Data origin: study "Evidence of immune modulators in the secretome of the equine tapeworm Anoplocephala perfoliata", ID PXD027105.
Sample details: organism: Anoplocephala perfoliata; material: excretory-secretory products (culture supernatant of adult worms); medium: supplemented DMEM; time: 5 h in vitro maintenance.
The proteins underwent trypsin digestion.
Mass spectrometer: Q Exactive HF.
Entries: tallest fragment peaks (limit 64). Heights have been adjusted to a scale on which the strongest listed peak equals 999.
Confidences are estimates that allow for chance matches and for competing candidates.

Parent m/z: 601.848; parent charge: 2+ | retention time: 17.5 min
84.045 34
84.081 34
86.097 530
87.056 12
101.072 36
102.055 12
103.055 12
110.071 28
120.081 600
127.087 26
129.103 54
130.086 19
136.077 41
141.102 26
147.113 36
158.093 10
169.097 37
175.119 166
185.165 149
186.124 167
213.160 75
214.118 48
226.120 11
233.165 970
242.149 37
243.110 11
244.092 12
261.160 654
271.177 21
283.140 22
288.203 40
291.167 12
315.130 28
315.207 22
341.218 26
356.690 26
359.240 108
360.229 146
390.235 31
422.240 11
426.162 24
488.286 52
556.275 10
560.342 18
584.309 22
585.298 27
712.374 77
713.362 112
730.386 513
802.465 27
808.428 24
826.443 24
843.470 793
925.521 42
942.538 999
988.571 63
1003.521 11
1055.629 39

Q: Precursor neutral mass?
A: The neutral mass is 1201.681 Da, from (m/z − 1.00728) × 2.

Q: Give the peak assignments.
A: E-H2O immonium (84.05), L/I immonium (86.10), N immonium (87.06), Q immonium (101.07), E immonium (102.06), F immonium (120.08), y1-NH3 (158.09), y1 (175.12), internal IV-CO (185.17), internal IV (213.16), a2 (233.17), internal LQ (242.15), internal QN (243.11), internal NE (244.09), b2 (261.16), y2-NH3 (271.18), y2 (288.20), internal NEA (315.13), internal VLQ (341.22), y6-H2O^2 (356.69), y3 (359.24), b3 (360.23), y7^2 (422.24), y4 (488.29), y5-NH3 (585.30), y6-H2O (712.37), y6-NH3 (713.36), y6 (730.39), b7-H2O (826.44), y7 (843.47), y8-NH3 (925.52), y8 (942.54), y9 (1055.63)

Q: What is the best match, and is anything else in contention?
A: FIVLQNEAIR (99%)